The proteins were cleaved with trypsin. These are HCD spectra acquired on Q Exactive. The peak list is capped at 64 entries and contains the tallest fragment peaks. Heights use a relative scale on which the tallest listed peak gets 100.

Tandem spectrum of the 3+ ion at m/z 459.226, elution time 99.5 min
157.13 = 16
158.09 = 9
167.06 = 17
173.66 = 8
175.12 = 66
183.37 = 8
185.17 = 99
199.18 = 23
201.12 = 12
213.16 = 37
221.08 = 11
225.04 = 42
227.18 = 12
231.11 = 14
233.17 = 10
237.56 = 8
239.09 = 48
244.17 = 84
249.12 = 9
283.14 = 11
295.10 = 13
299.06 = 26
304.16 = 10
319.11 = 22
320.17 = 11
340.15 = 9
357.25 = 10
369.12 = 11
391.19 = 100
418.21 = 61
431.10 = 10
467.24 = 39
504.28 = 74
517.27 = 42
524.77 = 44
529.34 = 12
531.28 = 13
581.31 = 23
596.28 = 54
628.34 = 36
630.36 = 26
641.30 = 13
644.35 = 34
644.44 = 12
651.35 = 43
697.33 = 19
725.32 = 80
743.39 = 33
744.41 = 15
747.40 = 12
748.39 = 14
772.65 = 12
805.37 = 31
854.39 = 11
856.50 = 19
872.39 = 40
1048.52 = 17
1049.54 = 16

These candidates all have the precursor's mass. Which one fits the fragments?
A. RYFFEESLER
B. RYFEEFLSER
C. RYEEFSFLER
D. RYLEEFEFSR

RYFEEFLSER (B). Counting the matched b and y ions gives 6 for A, 10 for B, 5 for C and 2 for D.

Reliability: 99%
Peak labels:
  158.09 y1-17
  175.12 y1
  304.16 y2
  320.17 b2
  391.19 y3
  467.24 b3
  504.28 y4
  596.28 b4
  651.35 y5
  697.33 a5
  725.32 b5
  854.39 b6-18
  872.39 b6